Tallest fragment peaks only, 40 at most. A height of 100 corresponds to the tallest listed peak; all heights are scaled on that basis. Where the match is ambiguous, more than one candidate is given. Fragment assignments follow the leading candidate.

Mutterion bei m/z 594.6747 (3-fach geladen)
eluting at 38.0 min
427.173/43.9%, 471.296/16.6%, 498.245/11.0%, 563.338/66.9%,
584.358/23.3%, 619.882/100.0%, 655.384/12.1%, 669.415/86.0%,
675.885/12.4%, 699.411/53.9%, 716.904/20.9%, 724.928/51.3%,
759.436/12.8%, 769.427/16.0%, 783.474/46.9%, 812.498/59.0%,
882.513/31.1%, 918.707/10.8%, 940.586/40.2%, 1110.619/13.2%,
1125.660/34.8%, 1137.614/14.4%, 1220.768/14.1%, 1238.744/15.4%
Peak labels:
* 471.296 = y4
* 699.411 = y6
* 812.498 = y7
* 940.586 = y8
* 1125.660 = y10
* 563.338 = y10 2+
* 1238.744 = y11
* 619.882 = y11 2+
* 669.415 = y12 2+
* 783.474 = y14 2+
* 724.928 = y13-H2O 2+
Ranked matches:
1) ESVEVLGQKIDLNPIK, probability 99%
Formula: C79H136N20O26; Theoretical neutral mass: 1780.9935 Da; Precursor error: +4.9 ppm; Intensity explained: 71%; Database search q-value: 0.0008; Measured neutral mass: 1781.002 Da; Peptide ends: one end was not made by the enzyme; Order not fixed by the main ion series: E1-S2, V3-E4, G7-Q8, D11-L12, N13-K16

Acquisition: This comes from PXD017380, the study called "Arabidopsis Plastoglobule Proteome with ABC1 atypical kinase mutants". Species of origin: Arabidopsis thaliana. Experimental condition: strain: Col-0; time: 2.5 weeks growth; medium: soil, 16 hour photoperiod. Protease: trypsin. The peptides were measured on Q Exactive.